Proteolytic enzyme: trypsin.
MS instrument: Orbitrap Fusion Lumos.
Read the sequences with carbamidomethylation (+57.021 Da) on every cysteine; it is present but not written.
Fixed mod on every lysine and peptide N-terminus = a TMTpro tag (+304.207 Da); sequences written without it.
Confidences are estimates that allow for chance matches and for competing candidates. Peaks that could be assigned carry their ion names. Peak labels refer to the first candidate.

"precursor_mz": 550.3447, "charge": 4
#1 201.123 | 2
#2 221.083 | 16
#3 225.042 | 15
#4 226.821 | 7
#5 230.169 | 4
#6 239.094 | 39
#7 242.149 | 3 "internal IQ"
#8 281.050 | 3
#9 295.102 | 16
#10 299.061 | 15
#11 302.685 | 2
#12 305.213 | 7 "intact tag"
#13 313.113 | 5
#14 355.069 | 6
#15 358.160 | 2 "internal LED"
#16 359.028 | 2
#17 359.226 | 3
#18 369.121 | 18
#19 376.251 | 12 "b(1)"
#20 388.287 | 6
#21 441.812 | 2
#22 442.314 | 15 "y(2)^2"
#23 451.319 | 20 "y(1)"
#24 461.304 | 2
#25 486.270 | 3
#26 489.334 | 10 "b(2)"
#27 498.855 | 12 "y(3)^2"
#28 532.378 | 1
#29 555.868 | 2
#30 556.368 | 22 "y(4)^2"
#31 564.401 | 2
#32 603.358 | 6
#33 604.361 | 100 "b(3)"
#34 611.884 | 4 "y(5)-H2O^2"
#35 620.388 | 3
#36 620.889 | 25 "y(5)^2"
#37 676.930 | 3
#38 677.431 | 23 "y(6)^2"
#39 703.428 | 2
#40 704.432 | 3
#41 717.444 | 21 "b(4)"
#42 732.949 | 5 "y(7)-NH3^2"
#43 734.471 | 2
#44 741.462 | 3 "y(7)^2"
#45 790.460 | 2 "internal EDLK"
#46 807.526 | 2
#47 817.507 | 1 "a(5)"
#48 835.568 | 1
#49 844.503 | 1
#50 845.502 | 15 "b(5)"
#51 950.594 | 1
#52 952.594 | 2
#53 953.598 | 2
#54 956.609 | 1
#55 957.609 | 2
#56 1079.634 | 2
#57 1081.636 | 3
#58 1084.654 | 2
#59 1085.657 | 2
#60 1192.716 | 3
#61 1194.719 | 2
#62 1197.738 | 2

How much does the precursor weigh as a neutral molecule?
2197.350 Da, where the mass equals 4 times (m/z − 1.00728).

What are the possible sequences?
1. AIDIQLEDLKK | 99%

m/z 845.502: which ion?
The peak at m/z 845.502 is the ion b(5), which here means the first 5 residues (AIDIQ), charge 1+.

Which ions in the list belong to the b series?
b1, b2, b3, b4 and b5.

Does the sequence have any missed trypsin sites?
1 left uncut: after K10.